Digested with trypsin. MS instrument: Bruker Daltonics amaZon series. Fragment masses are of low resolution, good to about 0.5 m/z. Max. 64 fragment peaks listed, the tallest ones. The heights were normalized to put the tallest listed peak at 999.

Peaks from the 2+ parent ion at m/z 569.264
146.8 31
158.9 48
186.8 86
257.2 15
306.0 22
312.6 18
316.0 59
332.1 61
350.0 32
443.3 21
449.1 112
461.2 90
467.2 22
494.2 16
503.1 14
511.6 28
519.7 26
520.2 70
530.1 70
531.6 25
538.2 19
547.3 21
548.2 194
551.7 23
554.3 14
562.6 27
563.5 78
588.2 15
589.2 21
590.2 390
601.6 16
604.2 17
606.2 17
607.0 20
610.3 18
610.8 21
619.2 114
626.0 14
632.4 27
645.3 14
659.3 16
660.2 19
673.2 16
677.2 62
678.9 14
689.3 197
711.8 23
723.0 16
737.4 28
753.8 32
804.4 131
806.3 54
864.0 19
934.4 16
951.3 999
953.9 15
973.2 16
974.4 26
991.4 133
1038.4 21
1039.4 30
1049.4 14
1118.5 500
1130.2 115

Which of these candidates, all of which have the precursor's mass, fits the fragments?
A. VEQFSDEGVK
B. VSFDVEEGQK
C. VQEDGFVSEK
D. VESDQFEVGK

B, i.e. VSFDVEEGQK.

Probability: 99%
Annotated peaks:
  146.8 y1
  186.8 b2
  306.0 a3
  316.0 b3-H2O
  332.1 y3
  449.1 b4
  461.2 y4
  519.7 y9^2
  530.1 b5-H2O
  548.2 b5
  590.2 y5
  677.2 b6
  689.3 y6
  804.4 y7
  806.3 b7
  951.3 y8
  974.4 b9-NH3
  991.4 b9
  1038.4 y9